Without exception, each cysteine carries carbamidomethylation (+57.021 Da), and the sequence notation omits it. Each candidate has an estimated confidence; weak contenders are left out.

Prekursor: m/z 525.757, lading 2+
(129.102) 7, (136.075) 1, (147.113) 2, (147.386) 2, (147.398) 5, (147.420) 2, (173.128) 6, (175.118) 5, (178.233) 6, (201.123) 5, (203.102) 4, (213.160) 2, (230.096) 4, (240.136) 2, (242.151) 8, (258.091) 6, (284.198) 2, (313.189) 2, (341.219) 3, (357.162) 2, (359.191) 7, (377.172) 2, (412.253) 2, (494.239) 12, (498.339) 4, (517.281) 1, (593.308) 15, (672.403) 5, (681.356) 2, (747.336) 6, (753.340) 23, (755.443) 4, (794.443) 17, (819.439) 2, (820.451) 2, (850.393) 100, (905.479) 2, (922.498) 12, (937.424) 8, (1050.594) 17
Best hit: ISPCVTMSR, 99%
Chemical formula: C42H75N13O14S2
Calculated monoisotopic mass: 1049.4998 Da
Share of listed intensity explained: 59%
Bonds covered: 6 of 8
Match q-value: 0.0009
Observed mass: 1049.499 Da
Order taken from the database: T6-S8
What each peak is:
* 175.118 = y1
* 494.239 = y4
* 593.308 = y5
* 753.340 = y6
* 377.172 = y6++
* 850.393 = y7
* 937.424 = y8
* 201.123 = b2
* 173.128 = a2
* 230.096 = internal-PC-CO
* 258.091 = internal-PC

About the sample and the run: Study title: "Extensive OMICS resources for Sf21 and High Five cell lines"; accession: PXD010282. The study covers Spodoptera frugiperda and Trichoplusia ni. Recorded for this sample: strain: High Five; material: cells; extract: tryptic peptides, high pH reversed-phase prefractionated; method: MaxQuant Andromeda peak list, HCD FTMS. Protease used: trypsin. These are deconvoluted peaks, so an ion of higher charge, the precursor included, can appear at its 1+ m/z.